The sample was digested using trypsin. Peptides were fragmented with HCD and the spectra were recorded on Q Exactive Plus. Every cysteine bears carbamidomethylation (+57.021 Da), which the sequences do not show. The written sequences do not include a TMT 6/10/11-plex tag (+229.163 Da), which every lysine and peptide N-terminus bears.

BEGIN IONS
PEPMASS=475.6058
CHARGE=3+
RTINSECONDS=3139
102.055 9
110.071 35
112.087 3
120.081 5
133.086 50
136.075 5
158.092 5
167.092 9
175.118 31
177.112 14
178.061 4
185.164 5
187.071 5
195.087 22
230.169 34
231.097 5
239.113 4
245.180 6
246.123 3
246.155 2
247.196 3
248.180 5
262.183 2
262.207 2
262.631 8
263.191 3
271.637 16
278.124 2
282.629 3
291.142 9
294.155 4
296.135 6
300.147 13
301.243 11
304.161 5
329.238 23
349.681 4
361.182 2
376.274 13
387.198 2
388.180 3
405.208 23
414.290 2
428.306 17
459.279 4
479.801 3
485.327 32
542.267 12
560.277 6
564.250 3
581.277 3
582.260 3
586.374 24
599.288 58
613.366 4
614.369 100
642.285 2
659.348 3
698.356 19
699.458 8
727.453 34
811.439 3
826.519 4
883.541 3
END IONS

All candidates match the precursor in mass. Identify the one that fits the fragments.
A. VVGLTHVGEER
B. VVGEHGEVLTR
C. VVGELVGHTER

VVGELVGHTER, labeled C.

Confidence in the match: secure, 99%
Annotation: 102.055 [immonium E], 110.071 [immonium H], 112.087 [immonium R-NH3], 158.092 [y1-NH3], 167.092 [int GH-CO], 175.118 [y1], 187.071 [int GE], 195.087 [int GH], 230.169 [intact tag], 231.097 [int TE], 239.113 [int HT], 262.631 [y4-H2O^2], 271.637 [y4^2], 278.124 [int GHT-H2O], 291.142 [y5-H2O^2], 294.155 [int VGH], 296.135 [int GHT], 300.147 [y5^2], 301.243 [a1], 304.161 [y2], 329.238 [b1], 349.681 [y6^2], 387.198 [y3-H2O], 388.180 [y3-NH3], 405.208 [y3], 428.306 [b2], 485.327 [b3], 542.267 [y4], 581.277 [y5-H2O], 582.260 [y5-NH3], 586.374 [a4], 599.288 [y5], 614.369 [b4], 698.356 [y6], 699.458 [a5], 727.453 [b5], 811.439 [y7], 826.519 [b6], 883.541 [b7]